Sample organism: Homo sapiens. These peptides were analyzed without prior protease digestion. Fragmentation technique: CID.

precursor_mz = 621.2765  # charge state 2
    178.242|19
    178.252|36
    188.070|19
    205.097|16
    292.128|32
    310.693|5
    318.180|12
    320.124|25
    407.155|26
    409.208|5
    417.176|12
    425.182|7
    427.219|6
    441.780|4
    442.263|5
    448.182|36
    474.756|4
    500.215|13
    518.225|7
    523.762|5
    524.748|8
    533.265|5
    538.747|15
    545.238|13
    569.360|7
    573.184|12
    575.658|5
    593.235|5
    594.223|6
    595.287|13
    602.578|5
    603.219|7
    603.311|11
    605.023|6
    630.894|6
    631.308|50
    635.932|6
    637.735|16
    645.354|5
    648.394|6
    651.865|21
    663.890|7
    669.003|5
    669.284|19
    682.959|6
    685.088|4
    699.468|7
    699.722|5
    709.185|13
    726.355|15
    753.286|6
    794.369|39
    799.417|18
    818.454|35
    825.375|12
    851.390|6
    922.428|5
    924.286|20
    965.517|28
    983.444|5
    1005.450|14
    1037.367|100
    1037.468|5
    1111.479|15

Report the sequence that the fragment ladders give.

Neutral precursor mass: 1240.538 Da, from m/z 621.2765 at charge 2+.

Stepping through the y ions from the C-terminus, beginning from water plus a proton (19.018):
y1 205.097: +186.079 = W
y2 320.124: +115.027 = D
y3 448.182: +128.058 = Q
y 825.375: +377.193 = unidentified residues
Delta (MH+ - last y): 416.17 = unidentified residues

Series: b; read from: N-terminus; start: a proton (1.007):
b 417.176: +416.169 = unidentified residues
b 518.225: +101.049 = T
b 631.308: +113.083 = L/I
b 794.369: +163.061 = Y
b 922.428: +128.059 = Q
From the last b ion to the whole peptide (MH+, less water): 301.11 = a gap, perhaps D + W

The steps fix <gap 416.169>TLYQDW, where a mass stands for residues that they leave open. Each L may be isoleucine.

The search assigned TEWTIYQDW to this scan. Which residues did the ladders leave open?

416.169: TEW, 416.170 by calculation
Whole peptide: calculated 1240.540 Da, measured 1240.538.

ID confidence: 99%
Annotation:
205.097 y1
320.124 y2
407.155 YQD internal
417.176 b3
448.182 y3
500.215 b4-H2O
518.225 b4
593.235 y4-H2O
594.223 y4-NH3
603.311 a5
631.308 b5
794.369 b6
825.375 y6
922.428 b7
Probably mixed in: NYFPFQWKL [z=2] - b3 425.182, y6 818.454, y7 965.517, b7 983.444